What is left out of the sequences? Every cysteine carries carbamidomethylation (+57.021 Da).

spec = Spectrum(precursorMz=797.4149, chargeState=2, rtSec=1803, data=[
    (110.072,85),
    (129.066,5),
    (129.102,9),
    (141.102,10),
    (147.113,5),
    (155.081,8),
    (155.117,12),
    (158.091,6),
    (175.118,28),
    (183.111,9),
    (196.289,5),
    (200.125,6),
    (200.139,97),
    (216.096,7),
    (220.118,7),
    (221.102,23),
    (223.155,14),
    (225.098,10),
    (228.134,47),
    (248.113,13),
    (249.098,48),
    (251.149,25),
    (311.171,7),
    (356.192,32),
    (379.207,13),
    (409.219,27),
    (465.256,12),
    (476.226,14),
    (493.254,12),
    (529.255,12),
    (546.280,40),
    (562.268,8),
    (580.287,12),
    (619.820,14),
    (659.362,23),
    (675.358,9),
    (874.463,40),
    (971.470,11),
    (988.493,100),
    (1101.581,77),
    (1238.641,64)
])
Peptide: NIQHLNSQIHSFR (very strong)
Formula: C69H108N24O20
Calculated mass: 1592.8172 Da
Mass error: -1.2 ppm
Explained intensity: 80%
Cleavages seen: 9 of 12
Observed mass: 1592.815 Da
Explained peaks: [(175.12, "y1"), (409.22, "y3"), (546.28, "y4"), (659.36, "y5"), (874.46, "y7"), (988.49, "y8"), (1101.58, "y9"), (1238.64, "y10"), (619.82, "y10++"), (228.13, "b2"), (356.19, "b3"), (493.25, "b4"), (158.09, "y1-NH3"), (529.26, "y4-NH3"), (971.47, "y8-NH3"), (476.23, "b4-NH3"), (200.14, "a2"), (465.26, "a4"), (216.10, "internal SQ"), (223.16, "internal HL-CO"), (225.10, "internal HS"), (251.15, "internal HL"), (379.21, "internal IQH"), (110.07, "immonium H")]

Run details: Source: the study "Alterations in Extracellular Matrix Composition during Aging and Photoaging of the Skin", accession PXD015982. Sample from Homo sapiens. Sample details: material: skin, inner arm (sun-protected). The protease here was trypsin. Mass spectrometer used: LTQ Orbitrap Velos.